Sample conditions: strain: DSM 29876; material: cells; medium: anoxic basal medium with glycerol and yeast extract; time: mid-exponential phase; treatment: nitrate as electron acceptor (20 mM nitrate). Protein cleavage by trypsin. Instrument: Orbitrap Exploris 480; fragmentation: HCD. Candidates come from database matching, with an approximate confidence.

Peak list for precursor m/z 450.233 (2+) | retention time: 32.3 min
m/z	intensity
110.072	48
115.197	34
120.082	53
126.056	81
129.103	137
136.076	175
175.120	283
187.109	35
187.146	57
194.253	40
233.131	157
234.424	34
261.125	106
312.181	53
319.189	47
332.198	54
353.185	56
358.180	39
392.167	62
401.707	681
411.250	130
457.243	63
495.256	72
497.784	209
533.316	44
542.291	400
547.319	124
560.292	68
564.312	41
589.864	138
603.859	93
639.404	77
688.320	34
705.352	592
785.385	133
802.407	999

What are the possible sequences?
PPYMVHR
P(correct): 0.99

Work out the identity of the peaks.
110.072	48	Imm-H
115.197	34	unknown
120.082	53	unknown
126.056	81	unknown
129.103	137	unknown
136.076	175	Imm-Y
175.120	283	y1
187.109	35	unknown
187.146	57	unknown
194.253	40	unknown
233.131	157	internal-PY-CO
234.424	34	unknown
261.125	106	internal-PY
312.181	53	y2
319.189	47	unknown
332.198	54	unknown
353.185	56	y5^2
358.180	39	b3
392.167	62	internal-PYM
401.707	681	y6^2
411.250	130	y3
457.243	63	unknown
495.256	72	unknown
497.784	209	unknown
533.316	44	unknown
542.291	400	y4
547.319	124	unknown
560.292	68	unknown
564.312	41	unknown
589.864	138	unknown
603.859	93	unknown
639.404	77	unknown
688.320	34	y5-NH3
705.352	592	y5
785.385	133	y6-NH3
802.407	999	y6

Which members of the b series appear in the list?
b3.

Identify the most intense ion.
m/z 802.407 represents y6, namely the last 6 residues (PYMVHR), charge 1+.